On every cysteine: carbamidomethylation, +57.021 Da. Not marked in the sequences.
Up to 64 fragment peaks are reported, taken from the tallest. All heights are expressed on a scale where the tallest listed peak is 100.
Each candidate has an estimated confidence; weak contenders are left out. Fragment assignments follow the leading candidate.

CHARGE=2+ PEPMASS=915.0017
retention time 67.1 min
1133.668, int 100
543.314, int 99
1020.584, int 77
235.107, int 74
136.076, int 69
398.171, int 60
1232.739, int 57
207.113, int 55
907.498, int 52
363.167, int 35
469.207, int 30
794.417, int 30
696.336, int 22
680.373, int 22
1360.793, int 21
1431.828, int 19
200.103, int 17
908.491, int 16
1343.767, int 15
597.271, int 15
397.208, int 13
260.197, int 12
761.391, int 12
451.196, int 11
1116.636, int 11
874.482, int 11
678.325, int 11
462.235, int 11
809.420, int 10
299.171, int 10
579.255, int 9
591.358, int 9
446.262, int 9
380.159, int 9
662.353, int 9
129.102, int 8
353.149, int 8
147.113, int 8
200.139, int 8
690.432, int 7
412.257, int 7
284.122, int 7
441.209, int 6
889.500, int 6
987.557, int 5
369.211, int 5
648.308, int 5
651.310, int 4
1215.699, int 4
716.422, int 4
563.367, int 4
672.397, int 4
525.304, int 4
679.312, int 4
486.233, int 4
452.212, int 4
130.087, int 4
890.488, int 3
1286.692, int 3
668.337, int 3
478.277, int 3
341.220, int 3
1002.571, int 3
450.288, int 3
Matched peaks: y1 = 147.113, y2 = 260.197, y4 = 446.262, y5 = 543.314, y6 = 680.373, y7 = 794.417, y8 = 907.498, y9 = 1020.584, y10 = 1133.668, y11 = 1232.739, y12 = 1360.793, y13 = 1431.828, y13(2+) = 716.422, b2 = 235.107, b3 = 398.171, b4 = 469.207, b5 = 597.271, b6 = 696.336, b7 = 809.420, b11 = 1286.692, y1-H2O = 129.102, y1-NH3 = 130.087, y5-H2O = 525.304, y9-H2O = 1002.571, y10-NH3 = 1116.636, y11-NH3 = 1215.699, y12-NH3 = 1343.767, b3-H2O = 380.159, b4-H2O = 451.196, b5-H2O = 579.255, b6-H2O = 678.325, b6-NH3 = 679.312, a2 = 207.113, a6 = 668.337, internal AQ = 200.103, internal PGE = 284.122, internal AQV = 299.171, internal QVI = 341.220, internal YAQ = 363.167, internal PGEI = 397.208, internal AQVI = 412.257, internal YAQV = 462.235, internal ILNH = 478.277, Imm-Y = 136.076
First choice: SFYAQVIILNHPGEIK, secure
PTMs: none
Molecular formula: C86H133N21O23
Precursor error: +0.3 ppm
Intensity explained: 89%
Bond coverage: 13 of 15
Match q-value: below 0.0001
Order taken from the database: S1-F2, G13-E14

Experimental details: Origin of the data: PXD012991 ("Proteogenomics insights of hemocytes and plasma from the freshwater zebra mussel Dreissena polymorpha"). Source species: Dreissena polymorpha. Protease for the digest: trypsin. What were the spectra measured on? Q Exactive.